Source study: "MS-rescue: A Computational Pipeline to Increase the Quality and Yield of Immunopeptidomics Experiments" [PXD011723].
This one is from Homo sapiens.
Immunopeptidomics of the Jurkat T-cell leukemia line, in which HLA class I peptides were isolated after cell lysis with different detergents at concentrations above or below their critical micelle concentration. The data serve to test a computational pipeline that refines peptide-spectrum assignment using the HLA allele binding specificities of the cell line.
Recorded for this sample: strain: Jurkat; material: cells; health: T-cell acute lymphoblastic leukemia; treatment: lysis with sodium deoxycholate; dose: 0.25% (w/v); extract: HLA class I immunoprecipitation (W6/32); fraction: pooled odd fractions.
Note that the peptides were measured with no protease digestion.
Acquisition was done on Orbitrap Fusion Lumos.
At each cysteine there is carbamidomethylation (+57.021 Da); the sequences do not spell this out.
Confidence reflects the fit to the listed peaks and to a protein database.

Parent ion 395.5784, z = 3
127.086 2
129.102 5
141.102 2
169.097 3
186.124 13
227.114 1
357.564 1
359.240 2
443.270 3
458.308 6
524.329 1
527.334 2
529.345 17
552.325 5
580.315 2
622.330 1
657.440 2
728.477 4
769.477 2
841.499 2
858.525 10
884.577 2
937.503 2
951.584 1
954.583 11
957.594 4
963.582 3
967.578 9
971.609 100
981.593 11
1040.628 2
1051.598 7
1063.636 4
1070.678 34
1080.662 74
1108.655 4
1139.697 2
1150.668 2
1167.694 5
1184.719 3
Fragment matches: a2 186.124 | y10³⁺ 357.564 | y3 359.240 | internal SRAK 443.270 | y4 458.308 | y10-NH3²⁺ 527.334 | y5 529.345 | y6 657.440 | y7 728.477 | y8 884.577 | y9-NH3 954.583 | y9 971.609 | y10 1070.678 | precursor 1184.719
Candidate peptides:
  NVSRAKAVRAL, very high
Modified residues: none; Chemical formula: C50H93N19O14; Precursor error: -1.3 ppm; Cleavages seen: 8 of 10; Stretches of unproven order: R9-L11